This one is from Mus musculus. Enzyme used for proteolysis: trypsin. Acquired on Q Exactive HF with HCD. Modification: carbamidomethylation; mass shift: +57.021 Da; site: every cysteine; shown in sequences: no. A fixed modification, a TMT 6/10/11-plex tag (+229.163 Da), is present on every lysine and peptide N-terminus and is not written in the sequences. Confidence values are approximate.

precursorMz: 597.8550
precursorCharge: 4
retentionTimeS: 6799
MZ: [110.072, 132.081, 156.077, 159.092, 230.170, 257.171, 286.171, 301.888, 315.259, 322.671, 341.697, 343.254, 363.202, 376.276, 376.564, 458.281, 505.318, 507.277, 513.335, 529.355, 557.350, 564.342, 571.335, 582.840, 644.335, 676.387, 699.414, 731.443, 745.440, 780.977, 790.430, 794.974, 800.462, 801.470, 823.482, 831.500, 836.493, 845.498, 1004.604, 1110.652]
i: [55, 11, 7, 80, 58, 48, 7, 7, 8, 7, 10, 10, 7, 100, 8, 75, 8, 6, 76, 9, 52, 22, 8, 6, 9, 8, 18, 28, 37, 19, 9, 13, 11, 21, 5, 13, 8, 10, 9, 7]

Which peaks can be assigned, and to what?
376.28: y1, 513.34: y2, 257.17: y2^2, 699.41: y3, 800.46: y4, 582.84: y8^2, 343.25: b1, 458.28: b2, 557.35: b3, 801.47: b5, 564.34: b8^2, 745.44: b12^2, 794.97: b13^2, 845.50: b14^2, 341.70: y3-NH3^2, 1110.65: b8-NH3, 836.49: b14-H2O^2, 315.26: a1, 529.36: a3, 363.20: internal PPPA, 571.34: internal PFIGR, 110.07: Imm-H, 159.09: Imm-W, 230.17: intact tag

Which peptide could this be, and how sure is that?
  IDVPFIGRPPPAVTWHK (prob. 99%)

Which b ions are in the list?
b1, b2, b3, b5, b8, b12, b13 and b14.

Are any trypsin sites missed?
None.